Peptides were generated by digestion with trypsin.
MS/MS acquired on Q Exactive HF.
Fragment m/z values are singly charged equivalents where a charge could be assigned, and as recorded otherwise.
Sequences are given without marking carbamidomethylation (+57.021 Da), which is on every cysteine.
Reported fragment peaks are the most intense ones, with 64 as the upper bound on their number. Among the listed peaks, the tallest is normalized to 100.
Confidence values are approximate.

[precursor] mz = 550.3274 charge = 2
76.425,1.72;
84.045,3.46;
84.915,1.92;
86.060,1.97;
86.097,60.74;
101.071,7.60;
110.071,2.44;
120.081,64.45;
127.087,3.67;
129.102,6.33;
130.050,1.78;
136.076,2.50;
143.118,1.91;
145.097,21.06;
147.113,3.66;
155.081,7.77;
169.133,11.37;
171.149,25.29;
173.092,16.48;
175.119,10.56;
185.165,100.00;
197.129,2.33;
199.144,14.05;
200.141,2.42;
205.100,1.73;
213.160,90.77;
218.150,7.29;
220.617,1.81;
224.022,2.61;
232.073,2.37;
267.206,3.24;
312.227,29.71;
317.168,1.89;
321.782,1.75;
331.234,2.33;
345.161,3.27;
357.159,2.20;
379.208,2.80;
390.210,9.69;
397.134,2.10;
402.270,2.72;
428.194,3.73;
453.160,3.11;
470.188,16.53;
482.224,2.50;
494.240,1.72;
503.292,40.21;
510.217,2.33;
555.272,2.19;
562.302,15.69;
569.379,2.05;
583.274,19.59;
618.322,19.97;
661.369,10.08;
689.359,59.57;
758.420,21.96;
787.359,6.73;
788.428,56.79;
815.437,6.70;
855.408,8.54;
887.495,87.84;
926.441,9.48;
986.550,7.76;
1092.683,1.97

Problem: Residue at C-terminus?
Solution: Arginine, symbol R.

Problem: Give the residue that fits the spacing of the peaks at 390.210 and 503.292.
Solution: The step is 113.082; leucine or isoleucine (L/I) has residue mass 113.084 and matches it.

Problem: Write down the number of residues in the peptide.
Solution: Peptide length = 11 residues.

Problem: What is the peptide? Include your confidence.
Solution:
- IVVVADLGGTR - 99%

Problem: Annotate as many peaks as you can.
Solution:
mz,ion
86.10,L/I immonium
171.15,int VV-CO
175.12,y1
185.17,a2
199.14,int VV
213.16,b2
312.23,b3
390.21,y4
503.29,y5
618.32,y6
689.36,y7
788.43,y8
887.50,y9

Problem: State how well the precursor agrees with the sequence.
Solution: Calculated m/z: 550.3271; error: +0.5 ppm.

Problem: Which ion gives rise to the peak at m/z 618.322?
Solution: m/z 618.322 is y6: the last 6 residues (DLGGTR), charge 1+.

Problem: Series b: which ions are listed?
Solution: b2 and b3.